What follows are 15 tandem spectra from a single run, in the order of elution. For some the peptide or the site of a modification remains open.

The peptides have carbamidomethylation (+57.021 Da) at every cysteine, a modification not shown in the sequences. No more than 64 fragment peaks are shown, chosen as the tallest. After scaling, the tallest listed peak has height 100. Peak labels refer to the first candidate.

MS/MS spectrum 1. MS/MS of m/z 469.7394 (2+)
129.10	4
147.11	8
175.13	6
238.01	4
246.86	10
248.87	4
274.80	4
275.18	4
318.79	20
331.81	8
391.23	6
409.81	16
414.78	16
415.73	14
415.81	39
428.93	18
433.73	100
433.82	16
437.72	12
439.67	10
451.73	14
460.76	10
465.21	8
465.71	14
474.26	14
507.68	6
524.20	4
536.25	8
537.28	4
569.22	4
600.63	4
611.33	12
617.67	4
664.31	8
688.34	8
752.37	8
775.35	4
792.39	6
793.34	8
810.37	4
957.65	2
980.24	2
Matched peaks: [(147.11, "y1"), (275.18, "y2"), (810.37, "y6"), (664.31, "b5"), (129.10, "y1-H2O"), (793.34, "y6-NH3"), (775.35, "b6-NH3")]
Assignment: KDSFWQK, 0.30

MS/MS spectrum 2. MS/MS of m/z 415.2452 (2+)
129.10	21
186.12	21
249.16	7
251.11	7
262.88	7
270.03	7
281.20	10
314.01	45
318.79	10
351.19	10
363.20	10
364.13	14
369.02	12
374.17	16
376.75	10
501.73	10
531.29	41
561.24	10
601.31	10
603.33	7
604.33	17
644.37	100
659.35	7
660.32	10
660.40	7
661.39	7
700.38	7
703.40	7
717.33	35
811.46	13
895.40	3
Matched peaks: none made
Assignment: unknown

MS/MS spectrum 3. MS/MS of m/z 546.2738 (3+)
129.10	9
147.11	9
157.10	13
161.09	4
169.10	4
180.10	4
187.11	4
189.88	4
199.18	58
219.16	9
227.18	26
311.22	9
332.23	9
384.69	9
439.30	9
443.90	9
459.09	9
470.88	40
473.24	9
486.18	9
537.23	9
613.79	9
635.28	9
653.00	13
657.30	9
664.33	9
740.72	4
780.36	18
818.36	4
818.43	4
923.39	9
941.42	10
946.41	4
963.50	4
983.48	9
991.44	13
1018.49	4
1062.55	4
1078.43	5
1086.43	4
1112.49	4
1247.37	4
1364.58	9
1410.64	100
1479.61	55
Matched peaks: [(983.48, "y9"), (613.79, "y11(2+)"), (657.30, "y12(2+)"), (1410.64, "y13"), (470.88, "y13(3+)"), (199.18, "a2")]
Assignment: ILPSNEHVNQGDGTR, 0.35

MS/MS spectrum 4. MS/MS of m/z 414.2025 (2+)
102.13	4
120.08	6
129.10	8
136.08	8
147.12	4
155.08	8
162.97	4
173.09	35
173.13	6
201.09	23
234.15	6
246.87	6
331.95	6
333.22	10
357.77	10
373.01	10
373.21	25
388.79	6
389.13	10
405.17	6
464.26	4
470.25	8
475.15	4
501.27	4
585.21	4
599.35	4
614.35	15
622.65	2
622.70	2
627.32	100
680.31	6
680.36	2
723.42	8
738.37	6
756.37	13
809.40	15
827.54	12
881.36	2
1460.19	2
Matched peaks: [(234.15, "y2"), (464.26, "y4"), (627.32, "y5"), (756.37, "y6"), (201.09, "b2"), (173.09, "a2")]
Assignment: AEYMVSK, 0.80

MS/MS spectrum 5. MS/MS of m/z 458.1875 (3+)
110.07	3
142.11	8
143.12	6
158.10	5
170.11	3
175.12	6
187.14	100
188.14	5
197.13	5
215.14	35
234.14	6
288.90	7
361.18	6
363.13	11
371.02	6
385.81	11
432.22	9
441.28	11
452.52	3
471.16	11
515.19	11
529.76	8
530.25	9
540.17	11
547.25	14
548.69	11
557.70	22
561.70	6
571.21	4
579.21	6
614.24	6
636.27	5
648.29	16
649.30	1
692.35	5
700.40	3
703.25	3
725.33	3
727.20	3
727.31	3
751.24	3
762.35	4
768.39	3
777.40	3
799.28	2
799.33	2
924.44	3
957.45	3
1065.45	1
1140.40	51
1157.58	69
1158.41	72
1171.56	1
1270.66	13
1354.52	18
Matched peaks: none made
Assignment: unknown

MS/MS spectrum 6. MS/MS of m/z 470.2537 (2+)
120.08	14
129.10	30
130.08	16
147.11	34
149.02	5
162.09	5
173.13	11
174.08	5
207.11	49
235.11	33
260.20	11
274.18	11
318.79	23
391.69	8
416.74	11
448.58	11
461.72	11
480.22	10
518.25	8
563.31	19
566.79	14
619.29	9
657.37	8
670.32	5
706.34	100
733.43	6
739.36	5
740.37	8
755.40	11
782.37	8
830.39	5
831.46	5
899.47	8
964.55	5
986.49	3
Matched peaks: none made
Assignment: no peptide assigned

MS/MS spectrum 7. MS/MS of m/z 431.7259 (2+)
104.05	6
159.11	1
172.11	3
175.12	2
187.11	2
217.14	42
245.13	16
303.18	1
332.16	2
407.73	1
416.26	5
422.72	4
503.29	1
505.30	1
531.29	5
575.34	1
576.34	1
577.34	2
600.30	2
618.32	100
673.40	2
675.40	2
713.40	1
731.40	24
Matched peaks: [(175.12, "y1"), (303.18, "y2"), (618.32, "y5"), (731.40, "y6"), (245.13, "b2"), (713.40, "y6-H2O"), (217.14, "a2"), (422.72, "p-H2O(2+)"), (104.05, "Imm-M")]
Assignment: MIVESQR, 0.55

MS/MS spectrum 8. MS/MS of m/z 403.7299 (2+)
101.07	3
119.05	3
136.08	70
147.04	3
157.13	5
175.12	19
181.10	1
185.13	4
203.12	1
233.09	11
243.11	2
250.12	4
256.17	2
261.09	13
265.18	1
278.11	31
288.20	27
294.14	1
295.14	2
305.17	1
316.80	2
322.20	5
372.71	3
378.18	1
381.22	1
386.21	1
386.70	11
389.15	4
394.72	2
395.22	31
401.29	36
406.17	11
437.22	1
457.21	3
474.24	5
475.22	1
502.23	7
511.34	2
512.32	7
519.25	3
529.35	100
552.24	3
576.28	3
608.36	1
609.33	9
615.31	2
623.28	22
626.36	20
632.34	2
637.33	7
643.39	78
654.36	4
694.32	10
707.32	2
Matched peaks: none made
Assignment: not identified

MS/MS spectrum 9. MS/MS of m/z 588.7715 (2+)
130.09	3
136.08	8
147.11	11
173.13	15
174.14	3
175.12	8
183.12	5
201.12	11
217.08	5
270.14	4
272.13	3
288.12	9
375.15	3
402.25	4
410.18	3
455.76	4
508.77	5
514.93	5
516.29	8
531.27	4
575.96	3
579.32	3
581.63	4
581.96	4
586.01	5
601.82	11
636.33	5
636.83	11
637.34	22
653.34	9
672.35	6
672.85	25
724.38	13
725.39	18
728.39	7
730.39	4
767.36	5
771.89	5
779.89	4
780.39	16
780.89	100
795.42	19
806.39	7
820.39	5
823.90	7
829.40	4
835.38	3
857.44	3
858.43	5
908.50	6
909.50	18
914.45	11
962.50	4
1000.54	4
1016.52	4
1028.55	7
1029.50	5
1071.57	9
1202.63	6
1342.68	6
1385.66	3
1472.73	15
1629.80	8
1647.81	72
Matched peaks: none made
Assignment: no confident match

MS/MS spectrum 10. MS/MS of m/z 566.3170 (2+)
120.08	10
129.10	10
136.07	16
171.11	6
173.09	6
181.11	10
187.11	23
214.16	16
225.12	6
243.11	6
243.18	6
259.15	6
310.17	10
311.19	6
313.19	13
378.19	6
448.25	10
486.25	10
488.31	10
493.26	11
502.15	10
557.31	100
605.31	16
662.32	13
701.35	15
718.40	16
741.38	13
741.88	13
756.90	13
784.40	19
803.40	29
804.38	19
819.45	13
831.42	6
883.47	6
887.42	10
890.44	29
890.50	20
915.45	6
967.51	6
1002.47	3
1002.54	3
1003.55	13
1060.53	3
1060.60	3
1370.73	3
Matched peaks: [(605.31, "y5"), (718.40, "y6"), (819.45, "y7"), (890.50, "y8"), (1003.55, "y9"), (313.19, "b3"), (129.10, "y1-H2O"), (225.12, "b2-NH3"), (967.51, "b9-H2O"), (214.16, "a2"), (557.31, "p-H2O(2+)")]
Assignment: QLATLETIDK, 0.85

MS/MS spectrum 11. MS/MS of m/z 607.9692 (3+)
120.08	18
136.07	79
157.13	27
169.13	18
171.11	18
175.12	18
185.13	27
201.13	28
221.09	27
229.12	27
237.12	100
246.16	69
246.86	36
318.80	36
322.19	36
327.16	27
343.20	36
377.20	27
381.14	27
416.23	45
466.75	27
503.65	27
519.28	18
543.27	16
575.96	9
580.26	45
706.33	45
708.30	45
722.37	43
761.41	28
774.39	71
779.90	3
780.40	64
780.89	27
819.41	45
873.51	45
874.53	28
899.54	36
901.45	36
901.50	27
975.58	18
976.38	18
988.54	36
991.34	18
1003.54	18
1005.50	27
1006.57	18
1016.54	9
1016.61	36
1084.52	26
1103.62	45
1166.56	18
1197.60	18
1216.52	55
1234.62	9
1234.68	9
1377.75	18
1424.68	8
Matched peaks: none made
Assignment: unassigned

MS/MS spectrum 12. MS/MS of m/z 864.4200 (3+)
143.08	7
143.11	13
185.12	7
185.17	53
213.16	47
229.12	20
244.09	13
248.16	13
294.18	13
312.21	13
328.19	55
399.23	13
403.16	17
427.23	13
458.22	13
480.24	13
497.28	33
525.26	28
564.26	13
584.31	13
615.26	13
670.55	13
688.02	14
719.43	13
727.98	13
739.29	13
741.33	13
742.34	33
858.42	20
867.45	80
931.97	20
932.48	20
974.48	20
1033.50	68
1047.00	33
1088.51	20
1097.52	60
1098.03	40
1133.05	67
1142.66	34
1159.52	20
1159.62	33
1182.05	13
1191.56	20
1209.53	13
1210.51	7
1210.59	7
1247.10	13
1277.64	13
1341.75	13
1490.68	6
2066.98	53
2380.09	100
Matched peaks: none made
Assignment: unidentified

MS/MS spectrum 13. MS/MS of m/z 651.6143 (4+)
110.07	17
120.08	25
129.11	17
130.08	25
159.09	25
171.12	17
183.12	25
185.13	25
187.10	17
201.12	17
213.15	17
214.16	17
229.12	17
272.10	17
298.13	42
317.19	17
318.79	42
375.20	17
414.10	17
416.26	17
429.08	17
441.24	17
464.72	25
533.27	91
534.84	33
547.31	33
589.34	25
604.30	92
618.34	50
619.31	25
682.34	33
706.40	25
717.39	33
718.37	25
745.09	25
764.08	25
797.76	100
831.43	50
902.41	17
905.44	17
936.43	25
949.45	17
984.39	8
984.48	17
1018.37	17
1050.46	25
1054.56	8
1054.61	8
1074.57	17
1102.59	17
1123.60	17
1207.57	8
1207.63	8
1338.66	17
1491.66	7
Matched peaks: none made
Assignment: no reliable match

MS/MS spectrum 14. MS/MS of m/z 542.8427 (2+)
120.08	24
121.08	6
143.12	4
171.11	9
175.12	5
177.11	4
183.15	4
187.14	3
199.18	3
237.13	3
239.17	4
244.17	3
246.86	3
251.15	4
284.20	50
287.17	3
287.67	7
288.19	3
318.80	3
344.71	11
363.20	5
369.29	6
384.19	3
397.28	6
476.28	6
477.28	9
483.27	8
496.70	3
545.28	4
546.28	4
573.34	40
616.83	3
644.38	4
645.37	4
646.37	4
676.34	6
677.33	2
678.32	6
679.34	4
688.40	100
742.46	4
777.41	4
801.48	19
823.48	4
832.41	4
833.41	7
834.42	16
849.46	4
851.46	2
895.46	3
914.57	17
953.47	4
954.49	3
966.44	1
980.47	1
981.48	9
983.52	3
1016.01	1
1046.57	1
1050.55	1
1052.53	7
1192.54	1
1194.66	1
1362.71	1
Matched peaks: [(244.17, "y2"), (688.40, "y6"), (344.71, "y6(2+)"), (801.48, "y7"), (914.57, "y8"), (171.11, "b2"), (284.20, "b3"), (397.28, "b4"), (573.34, "y5-H2O"), (143.12, "a2"), (369.29, "a4"), (120.08, "Imm-F")]
Assignment: GLLLPISFPK, 0.35
Another precursor seems to contribute: LHFFMVGFAPLTSR [z=3] - y1 175.12, y3 363.20, y4 476.28, b4 545.28, y6 644.38, b7 832.41

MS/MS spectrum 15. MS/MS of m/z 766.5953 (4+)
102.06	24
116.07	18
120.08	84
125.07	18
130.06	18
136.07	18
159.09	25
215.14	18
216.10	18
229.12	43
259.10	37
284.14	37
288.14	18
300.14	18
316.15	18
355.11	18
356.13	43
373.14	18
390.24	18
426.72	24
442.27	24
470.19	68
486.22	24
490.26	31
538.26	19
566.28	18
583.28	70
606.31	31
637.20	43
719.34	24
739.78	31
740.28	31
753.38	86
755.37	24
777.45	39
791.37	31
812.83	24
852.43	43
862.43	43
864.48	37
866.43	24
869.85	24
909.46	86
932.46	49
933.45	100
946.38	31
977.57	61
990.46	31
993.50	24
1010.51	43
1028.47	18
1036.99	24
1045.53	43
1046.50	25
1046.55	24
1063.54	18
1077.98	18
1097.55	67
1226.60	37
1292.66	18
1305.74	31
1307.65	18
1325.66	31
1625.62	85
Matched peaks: none made
Assignment: unassigned

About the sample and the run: The sample was obtained from Actinidia chinensis. The sample: material: extracellular vesicles from pollen; treatment: germinated pollen; medium: germination medium (10% sucrose, boric acid, calcium nitrate). Proteins were digested with trypsin. Instrument | TripleTOF 6600.